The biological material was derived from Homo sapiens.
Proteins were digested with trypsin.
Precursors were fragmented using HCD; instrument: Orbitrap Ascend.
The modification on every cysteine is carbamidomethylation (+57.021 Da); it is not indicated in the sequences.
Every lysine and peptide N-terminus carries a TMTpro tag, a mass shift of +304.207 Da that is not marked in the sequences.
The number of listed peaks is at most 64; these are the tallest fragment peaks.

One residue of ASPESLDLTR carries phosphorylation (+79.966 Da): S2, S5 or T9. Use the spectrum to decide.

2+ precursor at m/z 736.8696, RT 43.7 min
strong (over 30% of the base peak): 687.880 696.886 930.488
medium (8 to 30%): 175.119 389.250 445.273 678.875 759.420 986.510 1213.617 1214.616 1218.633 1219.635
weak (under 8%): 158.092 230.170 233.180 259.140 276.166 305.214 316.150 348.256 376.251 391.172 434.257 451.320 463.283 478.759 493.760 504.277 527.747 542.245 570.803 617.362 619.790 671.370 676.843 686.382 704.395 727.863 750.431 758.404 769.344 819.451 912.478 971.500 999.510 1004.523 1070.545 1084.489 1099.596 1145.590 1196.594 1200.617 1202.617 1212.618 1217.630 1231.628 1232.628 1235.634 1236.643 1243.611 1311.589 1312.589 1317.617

y6 at 704.395, b4 at 769.344 and y8 at 930.488 can be explained by S2 but not by S5. S2, not T9, is consistent with y3 at 389.250, y6 at 704.395 and y8 at 930.488. The modification is on S2: AS[Phospho]PESLDLTR.

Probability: 99%
Annotation: 158.092 y1-NH3; 175.119 y1; 259.140 y2-NH3; 276.166 y2; 305.214 whole tag; 316.150 internal-SLD; 348.256 a1; 376.251 b1; 389.250 y3; 445.273 b2-H3PO4; 504.277 y4; 542.245 internal-PESLD; 617.362 y5; 671.370 b4-H3PO4; 686.382 y6-H2O; 687.880 parent-H3PO4++; 704.395 y6; 727.863 parent-H2O++; 758.404 b5-H3PO4; 769.344 b4; 912.478 y8-H2O; 930.488 y8; 986.510 b7-H3PO4; 999.510 y9-H3PO4; 1084.489 b7; 1099.596 b8-H3PO4